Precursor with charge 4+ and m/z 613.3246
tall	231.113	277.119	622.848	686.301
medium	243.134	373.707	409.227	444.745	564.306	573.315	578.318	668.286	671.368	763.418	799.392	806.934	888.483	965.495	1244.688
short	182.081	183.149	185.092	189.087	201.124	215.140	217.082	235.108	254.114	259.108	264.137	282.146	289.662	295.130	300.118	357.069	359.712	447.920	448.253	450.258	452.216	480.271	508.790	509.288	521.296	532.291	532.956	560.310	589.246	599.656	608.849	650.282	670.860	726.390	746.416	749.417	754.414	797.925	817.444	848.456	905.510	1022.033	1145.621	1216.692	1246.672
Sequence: GRVHAGPAAAKEVPPSSTTDLIEF
Estimated probability: 99%
Other possibilities: n/a
Molecular formula: C108H172N30O35
Matched intensity: 64%
Bond coverage: 16 of 23
Species: Nitrospira moscoviensis
Measured neutral mass: 2449.269 Da
Cleavage: one end was not made by the enzyme
Fragment matches: 277.119 y2-H2O; 622.848 b13++; 965.495 b20++; 1244.688 b13; 806.934 b17++; 573.315 b12++; 409.227 b9++; 763.418 b16++; 373.707 b8++; 578.318 b6; 564.306 b12-H2O++; 243.134 internal IE; 888.483 b10; 444.745 b10++; 817.444 b9; 1145.621 b12; 450.258 b4; 797.925 b17-H2O++; 521.296 b5; 295.130 y2; 282.146 internal PPS; 560.310 b6-H2O; 185.092 internal PS; 1216.692 a13; 589.246 internal PSSTTD; 215.140 internal IE-CO; 448.253 b14+++ iso1; 289.662 b6++; 189.087 internal ST; 217.082 internal TD; 1022.033 b21++; 508.790 b11++; 480.271 b15+++; 848.456 b18-H2O++; 754.414 b16-H2O++; 447.920 b14+++; 264.137 internal PPS-H2O

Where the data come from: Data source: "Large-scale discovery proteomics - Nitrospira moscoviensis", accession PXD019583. The specimen is from Nitrospira moscoviensis. Sample details: strain: M-1; genome: NZ_CP011801.1; material: cells; medium: NOB mineral salts medium with nitrite; setting: membrane bioreactor, steady state; extract: membrane protein fraction (DDM solubilised). Cleaved with chymotrypsin. The data come from Q Exactive.